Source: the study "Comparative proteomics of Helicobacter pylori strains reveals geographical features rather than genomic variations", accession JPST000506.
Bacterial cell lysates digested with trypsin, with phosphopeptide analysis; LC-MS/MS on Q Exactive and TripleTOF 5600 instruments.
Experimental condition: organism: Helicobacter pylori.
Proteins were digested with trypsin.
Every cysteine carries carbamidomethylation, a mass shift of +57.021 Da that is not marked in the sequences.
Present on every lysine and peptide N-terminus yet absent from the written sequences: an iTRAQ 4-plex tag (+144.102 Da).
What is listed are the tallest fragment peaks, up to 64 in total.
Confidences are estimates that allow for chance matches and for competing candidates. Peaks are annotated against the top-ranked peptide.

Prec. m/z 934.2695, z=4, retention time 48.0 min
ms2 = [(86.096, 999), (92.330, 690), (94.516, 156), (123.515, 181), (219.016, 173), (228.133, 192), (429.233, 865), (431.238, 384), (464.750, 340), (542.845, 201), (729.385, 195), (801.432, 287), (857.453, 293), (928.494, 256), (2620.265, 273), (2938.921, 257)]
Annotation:
imm. L/I: 86.096
internal LGG: 228.133
internal VLTD: 429.233
b3: 431.238
b9: 857.453
b10: 928.494
Possible peptides:
* NTAIGAGAGALGGAVLTDGSTLGTLGGAAVGGVIGHQVGK	60%
Neutral mass: 3733.049 Da